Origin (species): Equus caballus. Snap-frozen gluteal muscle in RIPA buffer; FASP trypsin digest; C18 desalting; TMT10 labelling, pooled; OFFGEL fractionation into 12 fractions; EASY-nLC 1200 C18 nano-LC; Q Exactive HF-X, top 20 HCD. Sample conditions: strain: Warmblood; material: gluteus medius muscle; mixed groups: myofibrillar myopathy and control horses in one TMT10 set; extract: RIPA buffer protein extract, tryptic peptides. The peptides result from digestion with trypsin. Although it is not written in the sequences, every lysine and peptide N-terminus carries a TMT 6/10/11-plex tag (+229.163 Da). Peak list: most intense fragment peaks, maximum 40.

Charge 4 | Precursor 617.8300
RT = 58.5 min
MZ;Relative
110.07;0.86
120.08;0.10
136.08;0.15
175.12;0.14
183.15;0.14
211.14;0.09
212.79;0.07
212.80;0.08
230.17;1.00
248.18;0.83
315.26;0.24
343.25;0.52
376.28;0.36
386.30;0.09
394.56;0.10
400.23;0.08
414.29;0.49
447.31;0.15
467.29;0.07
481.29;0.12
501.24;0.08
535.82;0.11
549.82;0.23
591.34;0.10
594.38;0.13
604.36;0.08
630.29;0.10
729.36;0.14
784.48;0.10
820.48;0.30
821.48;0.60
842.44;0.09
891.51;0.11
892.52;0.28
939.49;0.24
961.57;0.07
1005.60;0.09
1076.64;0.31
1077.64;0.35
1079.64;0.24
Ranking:
  VRLEAYHTQTTPLVEYYR, good, 90%
Mods: only the fixed ones
Theoretical neutral mass: 2467.3062 Da
Intensity explained: 35%
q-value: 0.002
Source protein: Adenylate kinase 2, mitochondrial (AK2, F6XJN4)
Protein positions: 187-204
Neutral mass: 2467.291 Da
Order not shown by the fragments: V1-Y6, T8-T11
Explained peaks:
- y1, 175.12
- y3, 501.24
- y4, 630.29
- y5, 729.36
- y6, 842.44
- y7, 939.49
- b6, 961.57
- b6(2+), 481.29
- b7(2+), 549.82
- b8-H2O(2+), 591.34
- immonium H, 110.07
- immonium Y, 136.08
- intact tag, 230.17